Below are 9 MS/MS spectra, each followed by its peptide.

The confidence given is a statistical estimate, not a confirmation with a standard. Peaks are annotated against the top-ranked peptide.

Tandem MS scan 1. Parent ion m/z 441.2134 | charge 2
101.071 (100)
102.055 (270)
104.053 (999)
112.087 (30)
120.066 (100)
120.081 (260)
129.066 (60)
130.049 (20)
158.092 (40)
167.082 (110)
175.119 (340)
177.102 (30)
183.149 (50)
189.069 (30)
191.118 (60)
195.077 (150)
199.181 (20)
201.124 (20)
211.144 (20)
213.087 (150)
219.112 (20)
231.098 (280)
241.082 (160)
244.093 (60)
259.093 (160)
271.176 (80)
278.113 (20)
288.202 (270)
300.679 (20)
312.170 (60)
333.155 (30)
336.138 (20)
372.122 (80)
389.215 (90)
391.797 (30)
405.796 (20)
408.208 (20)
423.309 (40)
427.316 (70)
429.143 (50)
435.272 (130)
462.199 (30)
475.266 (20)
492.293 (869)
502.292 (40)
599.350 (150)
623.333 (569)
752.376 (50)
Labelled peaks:
y1+ +R: 175.12
y2+ +L: 288.20
y3+ +F: 435.27
y4+ +G: 492.29
y5+ +M: 623.33
y5++: 312.17
y6+ +E: 752.38
b2+ +EE: 259.09
y1-NH3+: 158.09
y2-NH3+: 271.18
y4-NH3+: 475.27
b2-H2O+: 241.08
b3-H2O+: 372.12
b4-H2O+: 429.14
a1+: 102.06
a2+: 231.10
int(MG): 189.07
int(MGF): 336.14
M immonium: 104.05
R-NH3 immonium: 112.09
F immonium: 120.08
Likeliest peptide: EEMGFLR
Estimated probability: 99%

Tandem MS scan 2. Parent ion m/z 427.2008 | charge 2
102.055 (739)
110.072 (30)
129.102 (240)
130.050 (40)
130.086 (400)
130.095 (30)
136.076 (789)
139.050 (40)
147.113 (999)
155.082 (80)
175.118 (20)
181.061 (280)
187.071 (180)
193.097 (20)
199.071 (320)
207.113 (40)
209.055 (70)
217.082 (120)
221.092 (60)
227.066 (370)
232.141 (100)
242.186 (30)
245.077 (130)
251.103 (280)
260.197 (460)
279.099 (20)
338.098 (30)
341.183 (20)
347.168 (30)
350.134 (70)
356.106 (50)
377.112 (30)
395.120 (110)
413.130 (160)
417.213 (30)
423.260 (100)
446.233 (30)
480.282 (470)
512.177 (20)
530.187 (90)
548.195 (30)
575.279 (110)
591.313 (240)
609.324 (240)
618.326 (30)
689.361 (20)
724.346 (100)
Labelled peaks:
y1+ +K: 147.11
y2+ +I: 260.20
y3+ +Y: 423.26
y4+ +G: 480.28
y5+ +E: 609.32
y6+ +D: 724.35
b2+ +ED: 245.08
y1-H2O+: 129.10
y1-NH3+: 130.09
y2-H2O+: 242.19
y5-H2O+: 591.31
b2-H2O+: 227.07
b3-H2O+: 356.11
b4-H2O+: 413.13
a1+: 102.06
a2+: 217.08
int(EG): 187.07
int(GY-CO): 193.10
int(GY): 221.09
int(EGY): 350.13
Y immonium: 136.08
Likeliest peptide: EDEGYIK
Estimated probability: 99%

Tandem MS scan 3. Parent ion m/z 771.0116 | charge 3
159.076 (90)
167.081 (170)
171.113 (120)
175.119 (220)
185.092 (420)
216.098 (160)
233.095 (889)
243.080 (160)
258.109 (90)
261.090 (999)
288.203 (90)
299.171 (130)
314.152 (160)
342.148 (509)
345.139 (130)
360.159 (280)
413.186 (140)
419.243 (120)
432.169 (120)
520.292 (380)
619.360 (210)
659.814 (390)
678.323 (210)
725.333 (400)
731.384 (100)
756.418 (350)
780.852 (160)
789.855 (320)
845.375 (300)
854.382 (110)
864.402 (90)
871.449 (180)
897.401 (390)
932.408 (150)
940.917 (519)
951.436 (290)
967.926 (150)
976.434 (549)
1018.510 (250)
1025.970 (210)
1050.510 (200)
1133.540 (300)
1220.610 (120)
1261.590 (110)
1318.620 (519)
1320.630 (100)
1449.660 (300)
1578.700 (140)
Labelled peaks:
y1+ +R: 175.12
y2+ +L: 288.20
y3+ +M: 419.24
y4+ +T: 520.29
y5+ +V: 619.36
y6+ +H: 756.42
y7+ +D: 871.45
y8+ +F: 1018.51
y9+ +D: 1133.54
y10+ +Q: 1261.59
y11+ +G: 1318.62
y11++: 659.81
y12+ +M: 1449.66
y12++: 725.33
y13+ +E: 1578.70
y13++: 789.86
y15++ +SQ: 897.40
y16++ +S: 940.92
y17++ +A: 976.43
y18++ +V: 1025.97
b2+ +EM: 261.09
b3+ +V: 360.16
y13-H2O++: 780.85
y14-NH3++: 845.38
y16-NH3++: 932.41
y17-NH3++: 967.93
b2-H2O+: 243.08
b3-H2O+: 342.15
b4-H2O+: 413.19
a2+: 233.10
int(AS): 159.08
int(VA): 171.11
int(SQ): 216.10
int(QE): 258.11
int(SQE): 345.14
int(SSQE): 432.17
Likeliest peptide: EMVASSQEMGQDFDHVTMLR
Estimated probability: 99%

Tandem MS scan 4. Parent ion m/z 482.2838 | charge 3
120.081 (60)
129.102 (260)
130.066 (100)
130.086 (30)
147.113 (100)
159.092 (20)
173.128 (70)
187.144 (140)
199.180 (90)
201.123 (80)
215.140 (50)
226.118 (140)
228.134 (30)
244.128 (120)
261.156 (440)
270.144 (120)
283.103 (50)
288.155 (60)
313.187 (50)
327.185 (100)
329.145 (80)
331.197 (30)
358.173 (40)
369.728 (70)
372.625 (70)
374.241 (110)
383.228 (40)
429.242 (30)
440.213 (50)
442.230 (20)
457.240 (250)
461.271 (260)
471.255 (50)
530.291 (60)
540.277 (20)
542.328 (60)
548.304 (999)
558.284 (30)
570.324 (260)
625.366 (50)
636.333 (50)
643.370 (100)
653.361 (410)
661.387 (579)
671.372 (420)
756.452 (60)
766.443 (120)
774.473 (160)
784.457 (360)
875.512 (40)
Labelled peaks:
y1+ +K: 147.11
y2+ +N: 261.16
y3+ +I: 374.24
y4+ +S: 461.27
y5+ +S: 548.30
y6+ +L: 661.39
y6++: 331.20
y7+ +L: 774.47
y8+ +T: 875.51
b3+ +KND: 358.17
b4+ +V: 457.24
b5+ +L: 570.32
b6+ +T: 671.37
b7+ +L: 784.46
y1-H2O+: 129.10
y1-NH3+: 130.09
y2-NH3+: 244.13
y5-H2O+: 530.29
b2-NH3+: 226.12
b4-NH3+: 440.21
b6-H2O+: 653.36
b6-H2O++: 327.19
b7-H2O+: 766.44
a5+: 542.33
int(LS-CO): 173.13
int(LT-CO): 187.14
int(LS): 201.12
int(LT): 215.14
int(IN): 228.13
int(LSS-H2O): 270.14
int(LSS): 288.16
int(NDV): 329.15
int(NDVL): 442.23
Likeliest peptide: KNDVLTLLSSINK
Estimated probability: 99%

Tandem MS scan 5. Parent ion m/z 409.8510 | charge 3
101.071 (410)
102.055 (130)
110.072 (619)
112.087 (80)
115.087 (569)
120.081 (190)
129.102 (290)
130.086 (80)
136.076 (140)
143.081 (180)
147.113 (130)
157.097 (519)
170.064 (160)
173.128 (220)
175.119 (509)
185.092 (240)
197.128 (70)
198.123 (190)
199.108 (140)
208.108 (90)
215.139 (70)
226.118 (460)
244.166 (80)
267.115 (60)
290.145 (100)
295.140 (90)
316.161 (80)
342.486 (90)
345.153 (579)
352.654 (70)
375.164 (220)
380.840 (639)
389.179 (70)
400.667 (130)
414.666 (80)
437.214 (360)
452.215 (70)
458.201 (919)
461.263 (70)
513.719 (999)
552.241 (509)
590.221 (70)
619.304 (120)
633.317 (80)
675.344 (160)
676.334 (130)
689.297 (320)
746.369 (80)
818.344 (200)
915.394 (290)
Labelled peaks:
y1+ +R: 175.12
y2+ +D: 290.15
y3+ +F: 437.21
y4+ +D: 552.24
y5+ +H: 689.30
y5++: 345.15
y6+ +E: 818.34
y7+ +P: 915.39
y7++: 458.20
y9+++ +PQ: 380.84
b2+ +SP: 185.09
y6-H2O++: 400.67
y8-NH3++: 513.72
b3-H2O+: 295.14
a2+: 157.10
int(PQ-CO): 198.12
int(PQ): 226.12
int(PQPE): 452.22
Q immonium: 101.07
E immonium: 102.06
H immonium: 110.07
R-NH3 immonium: 112.09
F immonium: 120.08
Likeliest peptide: SPQPEHDFDR
Estimated probability: 99%

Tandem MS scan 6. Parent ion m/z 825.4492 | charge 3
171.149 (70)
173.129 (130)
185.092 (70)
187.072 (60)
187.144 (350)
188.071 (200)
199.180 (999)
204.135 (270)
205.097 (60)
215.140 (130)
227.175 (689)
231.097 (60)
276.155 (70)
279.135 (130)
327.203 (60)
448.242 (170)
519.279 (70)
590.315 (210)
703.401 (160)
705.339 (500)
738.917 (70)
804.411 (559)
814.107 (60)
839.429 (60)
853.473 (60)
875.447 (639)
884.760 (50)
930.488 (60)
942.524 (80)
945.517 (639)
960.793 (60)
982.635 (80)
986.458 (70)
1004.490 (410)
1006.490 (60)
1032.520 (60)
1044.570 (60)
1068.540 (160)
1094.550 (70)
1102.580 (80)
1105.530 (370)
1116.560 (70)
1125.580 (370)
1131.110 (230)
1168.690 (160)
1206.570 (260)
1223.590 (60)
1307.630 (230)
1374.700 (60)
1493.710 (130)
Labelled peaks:
y2+ +EK: 276.16
y4+ +TA: 448.24
y5+ +A: 519.28
y6+ +A: 590.32
y7+ +D: 705.34
y8+ +V: 804.41
y9+ +A: 875.45
y10+ +E: 1004.49
y11+ +T: 1105.53
y12+ +T: 1206.57
y13+ +T: 1307.63
y15+ +GE: 1493.71
b2+ +LI: 227.18
a2+: 199.18
int(GE): 187.07
int(TL-CO): 187.14
int(TL): 215.14
int(ET): 231.10
Likeliest peptide: LILNGKTLKGETTTEAVDAATAEK
Estimated probability: 99%

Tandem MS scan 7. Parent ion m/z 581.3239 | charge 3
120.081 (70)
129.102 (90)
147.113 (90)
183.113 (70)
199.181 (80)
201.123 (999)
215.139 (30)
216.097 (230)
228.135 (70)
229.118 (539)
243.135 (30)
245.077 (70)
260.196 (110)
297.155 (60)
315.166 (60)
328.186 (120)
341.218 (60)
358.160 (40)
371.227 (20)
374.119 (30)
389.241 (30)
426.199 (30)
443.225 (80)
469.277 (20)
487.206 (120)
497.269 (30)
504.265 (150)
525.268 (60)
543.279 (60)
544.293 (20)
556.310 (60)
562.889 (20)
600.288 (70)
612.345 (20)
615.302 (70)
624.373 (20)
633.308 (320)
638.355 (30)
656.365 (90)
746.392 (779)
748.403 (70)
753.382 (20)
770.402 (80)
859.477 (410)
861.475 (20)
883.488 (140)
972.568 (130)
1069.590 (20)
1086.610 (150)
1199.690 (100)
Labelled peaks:
y1+ +K: 147.11
y2+ +L: 260.20
y3+ +E: 389.24
y4+ +D: 504.27
y5+ +E: 633.31
y6+ +L: 746.39
y7+ +L: 859.48
y8+ +L: 972.57
y9+ +N: 1086.61
y10+ +L: 1199.69
b2+ +DL: 229.12
b3+ +V: 328.19
b5+ +SQ: 543.28
b6+ +L: 656.37
b7+ +N: 770.40
b8+ +L: 883.49
y1-H2O+: 129.10
y3-H2O+: 371.23
y5-H2O+: 615.30
y9-NH3+: 1069.59
b5-H2O+: 525.27
b6-H2O+: 638.36
b7-NH3+: 753.38
a2+: 201.12
int(LE-CO): 215.14
int(SQ): 216.10
int(LN): 228.14
int(LE): 243.14
int(ED): 245.08
int(VSQ-H2O): 297.16
int(VSQ): 315.17
int(LNL): 341.22
int(LED): 358.16
int(EDE): 374.12
int(SQLN): 443.23
int(QLNL): 469.28
int(LEDE): 487.21
Likeliest peptide: DLVSQLNLLLEDELK
Estimated probability: 99%

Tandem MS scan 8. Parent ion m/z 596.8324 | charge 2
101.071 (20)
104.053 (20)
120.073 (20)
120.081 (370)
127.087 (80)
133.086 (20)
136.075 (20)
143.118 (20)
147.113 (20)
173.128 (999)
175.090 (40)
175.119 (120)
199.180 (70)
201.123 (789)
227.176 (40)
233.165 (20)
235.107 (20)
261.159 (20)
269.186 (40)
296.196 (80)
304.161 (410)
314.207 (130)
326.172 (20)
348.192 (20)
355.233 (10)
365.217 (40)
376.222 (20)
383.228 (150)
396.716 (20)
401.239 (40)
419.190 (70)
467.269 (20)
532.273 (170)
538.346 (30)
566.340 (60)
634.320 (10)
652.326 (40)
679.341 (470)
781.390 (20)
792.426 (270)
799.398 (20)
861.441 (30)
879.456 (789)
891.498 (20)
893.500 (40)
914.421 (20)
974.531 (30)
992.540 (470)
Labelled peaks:
y1+ +R: 175.12
y2+ +E: 304.16
y3+ +D: 419.19
y4+ +L: 532.27
y5+ +F: 679.34
y6+ +L: 792.43
y6++: 396.72
y7+ +S: 879.46
y8+ +L: 992.54
b2+ +SL: 201.12
b3+ +L: 314.21
b4+ +S: 401.24
y7-H2O+: 861.44
y8-H2O+: 974.53
b3-H2O+: 296.20
b4-H2O+: 383.23
a2+: 173.13
int(LL-CO): 199.18
int(LL): 227.18
int(LF-CO): 233.17
int(LF): 261.16
int(SLF): 348.19
F immonium: 120.08
Likeliest peptide: SLLSLFLDER
Estimated probability: 99%

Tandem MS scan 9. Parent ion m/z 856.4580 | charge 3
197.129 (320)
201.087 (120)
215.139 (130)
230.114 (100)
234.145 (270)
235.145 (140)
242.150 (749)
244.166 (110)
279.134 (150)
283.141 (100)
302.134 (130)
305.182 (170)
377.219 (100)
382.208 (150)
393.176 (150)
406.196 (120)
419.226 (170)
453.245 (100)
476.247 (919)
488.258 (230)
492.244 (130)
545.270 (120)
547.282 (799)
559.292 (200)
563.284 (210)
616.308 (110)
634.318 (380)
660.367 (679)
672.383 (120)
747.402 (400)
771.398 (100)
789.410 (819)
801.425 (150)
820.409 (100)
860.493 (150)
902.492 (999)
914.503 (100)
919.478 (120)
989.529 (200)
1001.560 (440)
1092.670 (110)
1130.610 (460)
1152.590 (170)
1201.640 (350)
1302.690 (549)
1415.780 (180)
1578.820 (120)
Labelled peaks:
y2+ +SK: 234.15
y3+ +A: 305.18
y4+ +N: 419.23
y5+ +G: 476.25
y6+ +A: 547.28
y7+ +L: 660.37
y8+ +E: 789.41
y9+ +L: 902.49
y10+ +V: 1001.56
y11+ +E: 1130.61
y12+ +A: 1201.64
y13+ +T: 1302.69
y14+ +L: 1415.78
y15+ +Y: 1578.82
b3+ +AAV: 242.15
b5+ +YS: 492.24
b6+ +A: 563.28
b7+ +A: 634.32
b8+ +I: 747.40
b9+ +L: 860.49
b10+ +E: 989.53
b11+ +Y: 1152.59
y5-NH3++: 230.11
y8-H2O+: 771.40
b6-H2O+: 545.27
b7-H2O+: 616.31
int(LT-H2O): 197.13
int(AE): 201.09
int(LT): 215.14
int(TAE): 302.13
int(YSAA): 393.18
int(LEY): 406.20
Likeliest peptide: AAVYSAAILEYLTAEVLELAGNASK
Estimated probability: 99%

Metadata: Source organism: Mus musculus. The proteins underwent trypsin digestion. The data come from Q Exactive.